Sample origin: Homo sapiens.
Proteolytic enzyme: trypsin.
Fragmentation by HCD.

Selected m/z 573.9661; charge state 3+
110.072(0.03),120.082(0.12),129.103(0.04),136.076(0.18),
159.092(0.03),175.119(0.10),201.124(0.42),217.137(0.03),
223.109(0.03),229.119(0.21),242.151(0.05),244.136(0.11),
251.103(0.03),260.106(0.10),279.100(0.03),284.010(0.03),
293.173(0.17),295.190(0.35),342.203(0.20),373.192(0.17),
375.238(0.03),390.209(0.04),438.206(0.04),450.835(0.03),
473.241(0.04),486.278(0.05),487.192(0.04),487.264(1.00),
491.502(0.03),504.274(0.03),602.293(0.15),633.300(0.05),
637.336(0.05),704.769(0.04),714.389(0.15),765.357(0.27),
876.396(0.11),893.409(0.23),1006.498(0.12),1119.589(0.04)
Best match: DLLMQLLQYDPSQR (99%)
Mods: none
Cleavages seen: 11 of 13
Protein: Cyclin-dependent kinase 3 (CDK3, Q00526)
Neutral mass: 1718.876 Da
Order taken from the database: D1-L2, S12-Q13
Annotated peaks:
m/z 175.119: y1
m/z 390.209: y3
m/z 487.264: y4
m/z 244.136: y4^2
m/z 602.293: y5
m/z 765.357: y6
m/z 893.409: y7
m/z 1006.498: y8
m/z 1119.589: y9
m/z 229.119: b2
m/z 342.203: b3
m/z 473.241: b4
m/z 714.389: b6
m/z 438.206: y7-H2O^2
m/z 201.124: a2
m/z 242.151: int QL
m/z 251.103: int YD-CO
m/z 260.106: int MQ
m/z 279.100: int YD
m/z 373.192: int LMQ
m/z 486.278: int LLMQ
m/z 136.076: imm. Y